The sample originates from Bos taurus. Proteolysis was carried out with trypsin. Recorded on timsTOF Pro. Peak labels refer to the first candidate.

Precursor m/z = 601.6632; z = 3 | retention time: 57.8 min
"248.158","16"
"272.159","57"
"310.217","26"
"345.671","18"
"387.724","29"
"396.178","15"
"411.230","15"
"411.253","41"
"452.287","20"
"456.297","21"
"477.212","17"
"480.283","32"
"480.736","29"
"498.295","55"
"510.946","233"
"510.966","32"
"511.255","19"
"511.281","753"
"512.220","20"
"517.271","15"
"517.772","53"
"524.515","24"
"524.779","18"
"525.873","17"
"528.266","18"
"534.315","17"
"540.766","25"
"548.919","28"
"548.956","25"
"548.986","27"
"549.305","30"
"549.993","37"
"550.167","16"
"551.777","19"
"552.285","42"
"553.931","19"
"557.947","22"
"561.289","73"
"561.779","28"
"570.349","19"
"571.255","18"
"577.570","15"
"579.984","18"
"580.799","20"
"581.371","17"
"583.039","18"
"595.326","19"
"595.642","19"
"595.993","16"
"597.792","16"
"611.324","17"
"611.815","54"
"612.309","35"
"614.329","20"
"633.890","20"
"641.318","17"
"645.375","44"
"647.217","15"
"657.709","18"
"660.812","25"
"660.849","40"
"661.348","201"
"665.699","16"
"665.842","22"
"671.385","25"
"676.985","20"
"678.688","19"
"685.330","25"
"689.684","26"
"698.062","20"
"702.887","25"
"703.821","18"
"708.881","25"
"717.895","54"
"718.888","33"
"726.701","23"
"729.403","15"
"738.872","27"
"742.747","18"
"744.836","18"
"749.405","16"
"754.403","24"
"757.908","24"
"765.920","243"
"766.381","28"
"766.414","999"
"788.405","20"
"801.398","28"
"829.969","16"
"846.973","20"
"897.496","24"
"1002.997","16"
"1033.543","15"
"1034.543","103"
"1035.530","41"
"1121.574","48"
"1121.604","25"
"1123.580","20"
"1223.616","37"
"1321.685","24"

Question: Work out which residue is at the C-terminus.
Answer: Lysine (K).

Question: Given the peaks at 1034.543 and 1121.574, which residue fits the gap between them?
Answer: The step is 87.031; serine (S) has residue mass 87.032 and matches it.

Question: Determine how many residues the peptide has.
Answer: 16 residues long.

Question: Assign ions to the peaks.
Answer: 248.158 y2 | 645.375 y5 | 1034.543 y8 | 517.772 y8^2 | 1121.574 y9 | 561.289 y9^2 | 611.815 y10^2 | 1321.685 y11 | 661.348 y11^2 | 717.895 y12^2 | 766.414 y13^2 | 511.281 y13^3 | 272.159 b3 | 581.371 b6 | 552.285 y9-18^2 | 708.881 y12-18^2 | 757.908 y13-17^2 | 595.993 parent-17^3 | 310.217 int. PIV | 498.295 int. PIVTS

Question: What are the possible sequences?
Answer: TGIPIVTSPYQ[Deamidated]IHFTK
Estimated probability: 95%
Competing matches: -